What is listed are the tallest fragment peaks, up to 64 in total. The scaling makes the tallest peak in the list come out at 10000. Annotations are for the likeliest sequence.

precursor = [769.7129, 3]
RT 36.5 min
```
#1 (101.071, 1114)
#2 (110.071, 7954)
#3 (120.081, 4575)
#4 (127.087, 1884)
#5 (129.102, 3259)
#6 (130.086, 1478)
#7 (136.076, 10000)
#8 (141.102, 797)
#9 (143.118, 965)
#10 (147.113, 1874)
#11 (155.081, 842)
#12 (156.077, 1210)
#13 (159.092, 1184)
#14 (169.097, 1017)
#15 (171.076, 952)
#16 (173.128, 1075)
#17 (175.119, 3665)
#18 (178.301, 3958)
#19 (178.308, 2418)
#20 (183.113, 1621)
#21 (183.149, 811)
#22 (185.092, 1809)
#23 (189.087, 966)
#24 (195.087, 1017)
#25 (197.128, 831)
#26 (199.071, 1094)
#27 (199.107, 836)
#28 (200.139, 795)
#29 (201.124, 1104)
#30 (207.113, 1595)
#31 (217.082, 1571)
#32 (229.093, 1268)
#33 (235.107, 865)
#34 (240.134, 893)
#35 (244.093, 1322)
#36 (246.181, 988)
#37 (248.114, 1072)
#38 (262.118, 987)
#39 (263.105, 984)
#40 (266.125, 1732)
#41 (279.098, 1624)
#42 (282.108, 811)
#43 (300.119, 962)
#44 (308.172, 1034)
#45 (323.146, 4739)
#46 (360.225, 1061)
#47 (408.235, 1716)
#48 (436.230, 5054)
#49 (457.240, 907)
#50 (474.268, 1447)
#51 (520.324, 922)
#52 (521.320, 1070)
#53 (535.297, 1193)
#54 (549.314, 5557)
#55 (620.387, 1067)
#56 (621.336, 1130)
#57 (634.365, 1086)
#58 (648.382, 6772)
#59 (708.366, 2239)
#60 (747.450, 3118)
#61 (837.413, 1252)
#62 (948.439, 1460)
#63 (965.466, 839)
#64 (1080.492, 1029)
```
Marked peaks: 147.113 -> y1, 246.181 -> y2, 360.225 -> y3, 474.268 -> y4, 621.336 -> y5, 708.366 -> y6, 837.413 -> y7, 965.466 -> y8, 1080.492 -> y9, 266.125 -> b3, 323.146 -> b4, 436.230 -> b5, 549.314 -> b6, 648.382 -> b7, 747.450 -> b8, 129.102 -> y1-H2O, 130.086 -> y1-NH3, 457.240 -> y4-NH3, 948.439 -> y8-NH3, 248.114 -> b3-H2O, 101.071 -> a2, 408.235 -> a5, 521.320 -> a6, 620.387 -> a7, 189.087 -> internal-DT-CO, 195.087 -> internal-HG, 199.071 -> internal-DT-H2O, 207.113 -> internal-SF-CO, 217.082 -> internal-DT, 229.093 -> internal-NN, 235.107 -> internal-SF, 244.093 -> internal-DQ, 262.118 -> internal-FN, 279.098 -> internal-YD, 308.172 -> internal-HGI, 110.071 -> immonium H, 120.081 -> immonium F, 136.076 -> immonium Y
Possible peptides:
#1 GAHGIIVVYDTTDQESFNNVK | 99%
Modified residues: none
Chemical formula: C101H155N27O35
Mass error: -0.4 ppm
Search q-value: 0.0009
Observed mass: 2306.117 Da

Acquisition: The biological source of the sample is Scylla paramamosain. The protease used was trypsin. Measured on Orbitrap Fusion Lumos (HCD).